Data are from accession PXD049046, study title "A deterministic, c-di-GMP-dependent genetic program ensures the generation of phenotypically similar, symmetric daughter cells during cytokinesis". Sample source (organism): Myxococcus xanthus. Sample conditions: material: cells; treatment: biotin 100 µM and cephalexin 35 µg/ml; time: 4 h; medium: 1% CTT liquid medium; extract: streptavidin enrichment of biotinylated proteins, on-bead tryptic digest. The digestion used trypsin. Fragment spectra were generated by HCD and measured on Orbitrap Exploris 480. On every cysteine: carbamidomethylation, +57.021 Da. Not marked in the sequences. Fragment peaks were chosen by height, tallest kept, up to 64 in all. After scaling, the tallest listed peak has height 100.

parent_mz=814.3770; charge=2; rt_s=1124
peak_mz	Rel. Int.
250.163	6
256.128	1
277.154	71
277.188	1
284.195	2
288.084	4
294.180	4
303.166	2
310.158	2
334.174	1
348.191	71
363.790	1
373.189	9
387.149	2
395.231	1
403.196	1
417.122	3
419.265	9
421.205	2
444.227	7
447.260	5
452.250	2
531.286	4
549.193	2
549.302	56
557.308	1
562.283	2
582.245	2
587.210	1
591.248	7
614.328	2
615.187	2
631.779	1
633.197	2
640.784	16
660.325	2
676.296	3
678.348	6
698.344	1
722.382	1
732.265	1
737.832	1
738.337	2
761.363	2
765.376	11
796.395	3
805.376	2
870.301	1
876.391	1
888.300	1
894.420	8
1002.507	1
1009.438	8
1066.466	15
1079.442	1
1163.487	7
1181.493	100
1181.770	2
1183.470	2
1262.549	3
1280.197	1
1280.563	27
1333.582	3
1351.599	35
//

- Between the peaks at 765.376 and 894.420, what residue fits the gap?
  Taking the difference yields 129.044, in agreement with glutamate (E), residue mass 129.043.

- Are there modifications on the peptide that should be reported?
  Yes; deamidation on N5.

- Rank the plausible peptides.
  YLAVN[Deamidated]GDESEPGTFK - 99%

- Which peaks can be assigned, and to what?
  {"1181.49": "y11", "348.19": "b3", "277.15": "b2", "549.30": "y5", "1351.60": "y13", "1280.56": "y12", "640.78": "y12^2", "1066.47": "y10", "765.38": "y7", "419.27": "a4", "1009.44": "y9", "894.42": "y8", "591.25": "y11^2", "1163.49": "y11-18", "678.35": "y6", "447.26": "b4", "294.18": "y2", "288.08": "int(N[Deamidated]GD)", "531.29": "y5-18", "676.30": "y13^2", "1262.55": "y12-18", "1333.58": "y13-18", "417.12": "int(N[Deamidated]GDE)", "582.25": "y11-18^2", "284.20": "int(LAV)", "562.28": "b5", "452.25": "y4", "805.38": "precursor-18^2", "387.15": "int(VN[Deamidated]GD)", "1079.44": "b10", "403.20": "int(PGTF)", "631.78": "y12-18^2", "395.23": "y3", "256.13": "int(PGT)"}

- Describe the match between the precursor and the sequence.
  Calculated m/z: 814.3779; error: -1.2 ppm.

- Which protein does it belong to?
  NADH-quinone oxidoreductase subunit F (nuoF, A0A7Y4IP50), residues 82 to 96; the same sequence is also encoded elsewhere (other genes: 1).

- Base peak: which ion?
  m/z: 1181.493 | Ion: y11 | Description: the last 11 residues (NGDESEPGTFK), charge 1+

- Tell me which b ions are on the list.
  b2, b3, b4, b5 and b10.